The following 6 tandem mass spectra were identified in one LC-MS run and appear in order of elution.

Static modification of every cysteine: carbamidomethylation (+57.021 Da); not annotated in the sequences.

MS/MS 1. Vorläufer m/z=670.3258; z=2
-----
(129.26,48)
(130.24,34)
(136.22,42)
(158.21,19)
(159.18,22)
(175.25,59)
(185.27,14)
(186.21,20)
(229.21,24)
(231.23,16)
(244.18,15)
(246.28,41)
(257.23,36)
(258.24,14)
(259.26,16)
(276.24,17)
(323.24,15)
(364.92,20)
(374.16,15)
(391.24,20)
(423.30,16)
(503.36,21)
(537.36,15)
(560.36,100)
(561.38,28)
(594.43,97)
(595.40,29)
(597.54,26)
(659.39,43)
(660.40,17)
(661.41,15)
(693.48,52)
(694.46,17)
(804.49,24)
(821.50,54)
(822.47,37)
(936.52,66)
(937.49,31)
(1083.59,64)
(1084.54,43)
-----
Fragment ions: 129.26 = b2, 158.21 = y1-NH3, 175.25 = y1, 229.21 = a3, 257.23 = b3, 259.26 = y2-NH3, 276.24 = y2, 423.30 = y3, 537.36 = y4, 594.43 = y5, 595.40 = y5 M+1, 597.54 = y10-H2O^2, 693.48 = y6, 694.46 = y6 M+1, 804.49 = y7-NH3, 821.50 = y7, 822.47 = y7 M+1, 936.52 = y8, 937.49 = y8 M+1, 1083.59 = y9, 1084.54 = y9 M+1
Likeliest peptide: GAQFDQVGNFTR - confident
Theoretical neutral mass: 1338.6317 Da | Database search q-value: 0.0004 | From protein: Uncharacterized protein (Tb11.01.3490, Q383B8) | Neutral mass: 1338.637 Da

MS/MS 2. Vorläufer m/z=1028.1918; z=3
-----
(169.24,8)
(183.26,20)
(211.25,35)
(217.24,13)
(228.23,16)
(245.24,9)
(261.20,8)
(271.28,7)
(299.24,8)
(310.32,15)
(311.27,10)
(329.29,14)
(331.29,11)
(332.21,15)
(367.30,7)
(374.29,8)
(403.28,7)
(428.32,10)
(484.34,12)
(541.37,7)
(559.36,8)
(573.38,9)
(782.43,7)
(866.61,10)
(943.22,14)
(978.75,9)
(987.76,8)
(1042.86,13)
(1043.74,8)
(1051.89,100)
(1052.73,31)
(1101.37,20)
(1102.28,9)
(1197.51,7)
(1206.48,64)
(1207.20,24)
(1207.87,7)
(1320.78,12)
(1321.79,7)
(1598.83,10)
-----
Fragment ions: 217.24 = a2, 245.24 = b2, 299.24 = y5^2, 329.29 = y3-H2O, 374.29 = b3, 484.34 = y4, 541.37 = y14^3, 573.38 = b6, 866.61 = y7, 1042.86 = b20-H2O^2 or y18-H2O^2, 1051.89 = y18^2 or b20^2, 1101.37 = y19^2, 1206.48 = y21^2, 1320.78 = y11, 1321.79 = y11 M+1
Likeliest peptide: IMEAAGVPIVPGYYGEDQNPDRLLHEAK - probable
Theoretical neutral mass: 3081.5230 Da | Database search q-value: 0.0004 | From protein: 3-methylcrotonyl-CoA carboxylase, putative (Tb08.10K10.840, Q57YQ4) | Neutral mass: 3081.554 Da

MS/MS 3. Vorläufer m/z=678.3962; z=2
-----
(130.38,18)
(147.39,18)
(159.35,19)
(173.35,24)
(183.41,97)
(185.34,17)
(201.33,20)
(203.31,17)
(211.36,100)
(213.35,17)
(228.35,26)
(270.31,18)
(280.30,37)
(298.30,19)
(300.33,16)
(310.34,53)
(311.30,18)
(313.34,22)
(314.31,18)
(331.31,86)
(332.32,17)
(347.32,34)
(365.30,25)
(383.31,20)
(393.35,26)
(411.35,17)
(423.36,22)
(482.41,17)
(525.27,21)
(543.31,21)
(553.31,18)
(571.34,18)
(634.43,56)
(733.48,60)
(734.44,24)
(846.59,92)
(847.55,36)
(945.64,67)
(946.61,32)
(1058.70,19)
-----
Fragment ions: 147.39 = y1, 201.33 = b2, 270.31 = a3, 280.30 = b3-H2O, 298.30 = b3, 347.32 = y3, 383.31 = a4, 393.35 = b4-H2O, 411.35 = b4, 482.41 = a5, 634.43 = y6, 733.48 = y7, 734.44 = y7 M+1, 846.59 = y8, 847.55 = y8 M+1, 945.64 = y9, 946.61 = y9 M+1, 1058.70 = y10
Likeliest peptide: EAPLVLVSTVAEK - confident
Theoretical neutral mass: 1354.7708 Da | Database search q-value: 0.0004 | From protein: Uncharacterized protein (Tb07.27E10.630, Q57ZF7) | Neutral mass: 1354.778 Da

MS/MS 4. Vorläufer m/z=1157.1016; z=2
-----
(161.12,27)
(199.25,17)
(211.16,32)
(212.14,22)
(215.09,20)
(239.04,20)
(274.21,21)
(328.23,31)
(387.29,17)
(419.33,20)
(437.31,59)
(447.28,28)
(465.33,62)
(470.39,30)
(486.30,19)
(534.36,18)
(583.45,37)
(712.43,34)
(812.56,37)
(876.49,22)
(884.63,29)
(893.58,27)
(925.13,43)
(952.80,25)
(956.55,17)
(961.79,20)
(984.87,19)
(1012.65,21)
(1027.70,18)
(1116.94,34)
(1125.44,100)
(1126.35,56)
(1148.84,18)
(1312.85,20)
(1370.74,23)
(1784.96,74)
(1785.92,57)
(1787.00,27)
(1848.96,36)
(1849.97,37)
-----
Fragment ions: 215.09 = b2, 328.23 = b3, 486.30 = y4, 712.43 = y6, 884.63 = y8, 1370.74 = y14
Likeliest peptide: DVLLETGSQGGMVAATAPEPTLR - probable
Theoretical neutral mass: 2312.1682 Da | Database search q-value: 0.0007 | From protein: Uncharacterized protein (Tb03.25B21.30, Q57XK5) | Neutral mass: 2312.189 Da

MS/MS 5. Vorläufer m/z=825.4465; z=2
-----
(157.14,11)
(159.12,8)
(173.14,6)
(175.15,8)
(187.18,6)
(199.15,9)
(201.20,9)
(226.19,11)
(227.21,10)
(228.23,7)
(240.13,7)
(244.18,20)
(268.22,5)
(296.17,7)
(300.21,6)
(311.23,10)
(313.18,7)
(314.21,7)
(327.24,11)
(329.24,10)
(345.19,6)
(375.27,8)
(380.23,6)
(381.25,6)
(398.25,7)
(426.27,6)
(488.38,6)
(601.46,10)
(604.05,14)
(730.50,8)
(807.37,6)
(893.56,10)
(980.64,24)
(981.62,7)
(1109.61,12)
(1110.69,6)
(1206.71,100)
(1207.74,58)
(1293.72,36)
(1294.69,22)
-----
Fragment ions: 157.14 = b2, 175.15 = y1, 226.19 = b3-H2O, 244.18 = b3, 329.24 = a4, 375.27 = y3, 426.27 = b5-H2O, 488.38 = y4, 601.46 = y5, 604.05 = y10^2, 730.50 = y6, 893.56 = y7, 980.64 = y8, 981.62 = y8 M+1, 1109.61 = y9, 1110.69 = y9 M+1, 1206.71 = y10, 1207.74 = y10 M+1, 1293.72 = y11, 1294.69 = y11 M+1
Likeliest peptide: VGSLSPESYELLLSR - confident
Theoretical neutral mass: 1648.8672 Da | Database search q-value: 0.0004 | From protein: ATP-dependent DNA helicase PIF5 (PIF5, Q580X6) | Neutral mass: 1648.878 Da

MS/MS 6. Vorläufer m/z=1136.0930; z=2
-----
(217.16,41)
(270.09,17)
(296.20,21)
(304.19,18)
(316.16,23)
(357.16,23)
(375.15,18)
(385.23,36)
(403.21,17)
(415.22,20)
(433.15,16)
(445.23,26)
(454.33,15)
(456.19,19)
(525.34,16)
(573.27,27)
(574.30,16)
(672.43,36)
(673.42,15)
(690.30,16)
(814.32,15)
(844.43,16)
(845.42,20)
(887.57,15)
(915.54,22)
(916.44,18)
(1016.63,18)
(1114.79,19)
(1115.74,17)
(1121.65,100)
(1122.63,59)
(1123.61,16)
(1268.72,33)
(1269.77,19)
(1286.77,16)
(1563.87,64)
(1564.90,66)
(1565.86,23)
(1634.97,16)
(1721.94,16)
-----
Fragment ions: 217.16 = b2, 316.16 = b3, 375.15 = a4, 385.23 = b4-H2O, 403.21 = b4, 690.30 = b7-H2O, 814.32 = y8, 1121.65 = y11, 1122.63 = y11 M+1, 1268.72 = y12, 1269.77 = y12 M+1, 1563.87 = y15, 1564.90 = y15 M+1, 1634.97 = y16, 1721.94 = y17
Likeliest peptide: SEVSFSAPVVFPPLHQVTAATS - probable
Theoretical neutral mass: 2270.1583 Da | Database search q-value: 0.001 | From protein: Uncharacterized protein (Tb09.211.2670, Q38DN7) | Neutral mass: 2270.171 Da

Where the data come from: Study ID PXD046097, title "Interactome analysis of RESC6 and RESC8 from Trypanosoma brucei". The origin of the sample is Trypanosoma brucei. Sample details: strain: procyclic form 29-13; material: mitochondrial extract; extract: streptavidin pulldown of biotinylated proteins; genotype: RESC8-TurboID, RESC14 RNAi. Enzymatic digestion was performed using trypsin. Measured on Orbitrap Fusion Lumos (HCD). The fragment scans are low resolution (about ±0.5 m/z).